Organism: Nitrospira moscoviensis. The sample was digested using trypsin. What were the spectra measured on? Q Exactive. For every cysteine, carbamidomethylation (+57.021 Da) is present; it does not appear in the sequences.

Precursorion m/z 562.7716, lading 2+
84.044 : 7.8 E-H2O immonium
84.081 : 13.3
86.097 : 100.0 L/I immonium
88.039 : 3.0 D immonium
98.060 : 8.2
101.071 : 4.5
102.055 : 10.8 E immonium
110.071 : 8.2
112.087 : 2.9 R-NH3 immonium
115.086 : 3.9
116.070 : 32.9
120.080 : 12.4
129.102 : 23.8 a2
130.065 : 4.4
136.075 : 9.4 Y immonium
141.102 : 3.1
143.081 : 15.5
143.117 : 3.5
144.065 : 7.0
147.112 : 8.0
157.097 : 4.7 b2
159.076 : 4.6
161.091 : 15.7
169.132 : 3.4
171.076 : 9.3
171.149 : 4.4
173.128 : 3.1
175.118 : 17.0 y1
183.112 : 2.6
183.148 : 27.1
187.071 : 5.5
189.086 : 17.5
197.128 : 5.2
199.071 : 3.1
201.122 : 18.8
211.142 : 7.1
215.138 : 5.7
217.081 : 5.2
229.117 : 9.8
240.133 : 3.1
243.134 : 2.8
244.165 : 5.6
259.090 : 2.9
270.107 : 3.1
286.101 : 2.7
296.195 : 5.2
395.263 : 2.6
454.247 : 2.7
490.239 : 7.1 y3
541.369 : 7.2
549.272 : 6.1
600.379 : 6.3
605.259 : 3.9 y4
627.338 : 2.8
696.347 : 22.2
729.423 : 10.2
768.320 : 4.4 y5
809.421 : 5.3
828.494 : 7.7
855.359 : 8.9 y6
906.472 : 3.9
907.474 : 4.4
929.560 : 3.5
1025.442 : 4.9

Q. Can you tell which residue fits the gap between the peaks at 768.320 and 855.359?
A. Gap 87.039: serine (S), residue mass 87.032.

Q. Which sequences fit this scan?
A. VGLSYDWER
Chance of being right: 99%
Could also be: nothing close

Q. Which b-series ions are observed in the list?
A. b2.